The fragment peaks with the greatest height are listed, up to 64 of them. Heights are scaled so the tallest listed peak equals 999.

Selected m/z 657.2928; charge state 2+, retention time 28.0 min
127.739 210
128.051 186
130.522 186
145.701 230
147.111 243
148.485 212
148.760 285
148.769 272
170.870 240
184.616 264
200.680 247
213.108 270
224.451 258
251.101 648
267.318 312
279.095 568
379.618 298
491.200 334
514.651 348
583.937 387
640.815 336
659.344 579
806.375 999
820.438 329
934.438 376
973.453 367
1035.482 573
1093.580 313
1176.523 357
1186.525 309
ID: DYTQM(+15.99)NELQR
P(correct): 90%
PTMs: oxidation on M5; Mass error: -0.5 ppm; Explained intensity: 36%; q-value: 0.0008; Protein: Glutathione peroxidase 1 (GPX1, P07203); Residues: 55-64; Species: Homo sapiens
Ion assignments: 251.101 [a2], 279.095 [b2], 659.344 [y5], 806.375 [y6], 934.438 [y7], 1035.482 [y8]

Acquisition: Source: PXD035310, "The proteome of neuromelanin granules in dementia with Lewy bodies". The sample analysed here came from Homo sapiens. Protein cleavage by trypsin. Acquired on Orbitrap Fusion Lumos with HCD.